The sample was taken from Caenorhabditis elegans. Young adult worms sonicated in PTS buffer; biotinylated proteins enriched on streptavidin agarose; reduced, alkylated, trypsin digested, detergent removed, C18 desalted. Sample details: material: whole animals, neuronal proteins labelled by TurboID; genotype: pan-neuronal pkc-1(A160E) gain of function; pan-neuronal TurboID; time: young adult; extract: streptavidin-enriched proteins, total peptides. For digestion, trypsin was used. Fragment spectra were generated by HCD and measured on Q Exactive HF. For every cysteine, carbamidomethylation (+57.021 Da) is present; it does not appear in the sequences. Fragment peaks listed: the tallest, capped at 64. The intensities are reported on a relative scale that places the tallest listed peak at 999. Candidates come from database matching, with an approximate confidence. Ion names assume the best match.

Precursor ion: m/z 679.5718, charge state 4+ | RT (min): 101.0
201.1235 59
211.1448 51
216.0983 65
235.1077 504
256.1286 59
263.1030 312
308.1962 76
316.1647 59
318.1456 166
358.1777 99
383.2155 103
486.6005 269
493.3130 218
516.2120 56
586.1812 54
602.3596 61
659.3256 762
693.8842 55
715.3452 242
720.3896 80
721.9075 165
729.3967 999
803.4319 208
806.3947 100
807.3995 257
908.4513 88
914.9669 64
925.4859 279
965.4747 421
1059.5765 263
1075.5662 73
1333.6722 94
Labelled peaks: y3 (383.2155), y9 (965.4747), y14^2+ (729.3967), y14^3+ (486.6005), b2 (263.1030), y10-18 (1075.5662), y14-18^2+ (720.3896), a2 (235.1077), int(PI) (211.1448), int(PPI) (308.1962), int(PPIGK) (493.3130)
Suggested sequence: DFVEGGFCSCVPPIGKPSVSPDHAR
Confidence: low
Precursor neutral mass: 2714.258 Da